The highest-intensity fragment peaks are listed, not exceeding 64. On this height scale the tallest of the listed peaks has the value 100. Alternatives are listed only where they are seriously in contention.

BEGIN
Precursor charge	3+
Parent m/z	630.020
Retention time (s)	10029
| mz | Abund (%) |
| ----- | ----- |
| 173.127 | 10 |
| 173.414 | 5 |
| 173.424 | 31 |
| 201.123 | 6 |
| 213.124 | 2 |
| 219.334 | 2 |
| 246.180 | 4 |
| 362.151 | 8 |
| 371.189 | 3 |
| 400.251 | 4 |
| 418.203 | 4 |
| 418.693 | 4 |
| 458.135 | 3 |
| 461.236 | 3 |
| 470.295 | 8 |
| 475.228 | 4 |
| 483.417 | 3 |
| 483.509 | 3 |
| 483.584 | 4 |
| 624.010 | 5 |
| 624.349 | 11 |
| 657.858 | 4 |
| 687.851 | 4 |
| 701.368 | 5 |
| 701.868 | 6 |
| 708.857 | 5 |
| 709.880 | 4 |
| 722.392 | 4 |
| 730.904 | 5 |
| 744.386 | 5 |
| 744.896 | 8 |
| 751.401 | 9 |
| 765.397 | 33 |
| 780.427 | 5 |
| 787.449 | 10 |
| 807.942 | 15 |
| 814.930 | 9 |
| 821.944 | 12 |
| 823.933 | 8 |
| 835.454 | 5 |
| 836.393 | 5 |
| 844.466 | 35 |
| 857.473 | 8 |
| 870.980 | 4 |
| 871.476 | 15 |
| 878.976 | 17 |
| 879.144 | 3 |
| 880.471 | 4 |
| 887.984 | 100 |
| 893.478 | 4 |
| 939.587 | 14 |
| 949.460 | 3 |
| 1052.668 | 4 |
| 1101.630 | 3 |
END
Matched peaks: y2 246.180, y8 939.587, y8(2+) 470.295, y9 1052.668, y12(2+) 730.904, y13(2+) 787.449, y14(2+) 844.466, y15(2+) 887.984, b2 201.123, b8 949.460, y12-17(2+) 722.392, y14-18(2+) 835.454, y15-18(2+) 878.976, a2 173.127, precursor-18(3+) 624.010, precursor-17(3+) 624.349, int LEQ 371.189
Top candidate: ISNIQEILPLLEQIVK, carrying a calcium ion in place of two protons (+37.947 Da) at an undetermined site
Reliability: 0.40
Other possibilities: other 0.60
Precursor neutral mass: 1887.038 Da

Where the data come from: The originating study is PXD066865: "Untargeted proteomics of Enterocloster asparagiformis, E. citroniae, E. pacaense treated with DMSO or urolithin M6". Sample conditions: material: cell lysate; treatment: vehicle (DMSO); time: 4 h. Cleaved with trypsin. The instrument was Orbitrap Fusion.